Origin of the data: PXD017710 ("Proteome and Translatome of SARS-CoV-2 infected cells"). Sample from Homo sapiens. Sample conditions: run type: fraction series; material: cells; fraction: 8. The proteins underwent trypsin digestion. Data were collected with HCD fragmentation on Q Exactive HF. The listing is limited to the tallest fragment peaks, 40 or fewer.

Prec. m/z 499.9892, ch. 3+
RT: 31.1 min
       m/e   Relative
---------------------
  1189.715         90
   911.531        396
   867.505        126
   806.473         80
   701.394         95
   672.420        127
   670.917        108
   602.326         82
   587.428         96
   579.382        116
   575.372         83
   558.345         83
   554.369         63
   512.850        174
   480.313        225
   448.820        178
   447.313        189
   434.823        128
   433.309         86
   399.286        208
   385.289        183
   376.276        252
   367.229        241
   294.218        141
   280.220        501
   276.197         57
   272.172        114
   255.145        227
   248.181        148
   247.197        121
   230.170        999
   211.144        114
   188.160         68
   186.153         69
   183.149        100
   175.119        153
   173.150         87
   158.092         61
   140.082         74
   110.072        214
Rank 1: (+229.16)-K(+229.16)PLVQTTPR (prob. 99%)
Modifications: a TMT 6/10/11-plex tag on the N-terminus and a TMT 6/10/11-plex tag on K1 | Chemical formula: C62[13C]8H122N16[15N]2O17 | Calculated monoisotopic mass: 1496.9444 Da | Matched intensity: 45% | Backbone bonds with an ion: 6 of 8 | Protein: E3 ubiquitin ligase RNF121 (RNF121, Q9H920) | Residues: 125-133 | Residues the ladder does not order: P2-L3
Annotation: y1 at 175.119; y2 at 272.172; y5 at 602.326; y6 at 701.394; y8 at 911.531; b1 at 587.428; b1 2+ at 294.218; b3 2+ at 399.286; b4 2+ at 448.820; b5 2+ at 512.850; y1-NH3 at 158.092; y2-NH3 at 255.145; b6-H2O 2+ at 554.369; intact tag at 230.170